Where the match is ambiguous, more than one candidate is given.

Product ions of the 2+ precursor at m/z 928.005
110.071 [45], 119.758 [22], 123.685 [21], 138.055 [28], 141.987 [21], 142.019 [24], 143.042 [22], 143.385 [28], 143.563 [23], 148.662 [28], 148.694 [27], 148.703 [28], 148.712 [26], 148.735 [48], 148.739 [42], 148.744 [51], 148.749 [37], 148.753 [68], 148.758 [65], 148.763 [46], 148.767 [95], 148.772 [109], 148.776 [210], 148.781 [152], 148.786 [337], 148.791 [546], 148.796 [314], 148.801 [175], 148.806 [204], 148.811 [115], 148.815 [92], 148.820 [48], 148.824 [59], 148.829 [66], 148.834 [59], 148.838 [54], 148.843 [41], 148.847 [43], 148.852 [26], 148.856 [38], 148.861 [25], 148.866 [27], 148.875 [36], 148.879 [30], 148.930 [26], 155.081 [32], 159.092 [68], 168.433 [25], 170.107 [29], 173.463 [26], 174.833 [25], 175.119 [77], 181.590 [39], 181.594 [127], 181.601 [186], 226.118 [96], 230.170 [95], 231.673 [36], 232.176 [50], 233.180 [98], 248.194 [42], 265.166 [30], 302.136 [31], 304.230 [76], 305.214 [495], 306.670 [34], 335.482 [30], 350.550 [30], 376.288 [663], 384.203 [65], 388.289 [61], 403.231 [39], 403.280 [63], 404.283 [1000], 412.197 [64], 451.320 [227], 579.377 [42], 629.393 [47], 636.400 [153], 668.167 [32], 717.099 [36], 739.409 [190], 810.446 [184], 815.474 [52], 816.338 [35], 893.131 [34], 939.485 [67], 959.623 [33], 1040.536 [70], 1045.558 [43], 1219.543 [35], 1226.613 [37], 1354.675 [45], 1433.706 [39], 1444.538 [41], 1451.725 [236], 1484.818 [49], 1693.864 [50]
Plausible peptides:
1. [TMTpro]-VPGAWTEACGQK[TMTpro] (very strong)
Mods: a TMTpro tag on the N-terminus and a TMTpro tag on K12
Bond coverage: 10 of 11
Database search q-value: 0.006
Taxon: Mus musculus
Interpreted peaks:
mz,ion
404.283,b1
376.288,a1
305.214,tag ion
1451.725,y11
451.320,y1
739.409,y4
810.446,y5
636.400,y3
226.118,int. PGA
1040.536,y7
159.092,imm W
939.485,y6
412.197,int. PGAW
815.474,b5
629.393,b4
1354.675,y10
1045.558,b7
579.377,y2
1433.706,y11-H2O
1226.613,y8
302.136,int. TEA

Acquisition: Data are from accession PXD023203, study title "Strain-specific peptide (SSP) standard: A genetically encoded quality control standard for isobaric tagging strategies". The specimen is from Mus musculus. Conditions of this sample: material: liver; mixed channels: liver from 8 mouse strains (129S1/SvImJ, A/J, C57BL/6J, CAST/EiJ, NOD/ShiLtJ, NZO/HlLtJ, PWK/PhJ, WSB/EiJ). Proteolytic enzyme: trypsin. Data were collected with HCD fragmentation on Orbitrap Eclipse.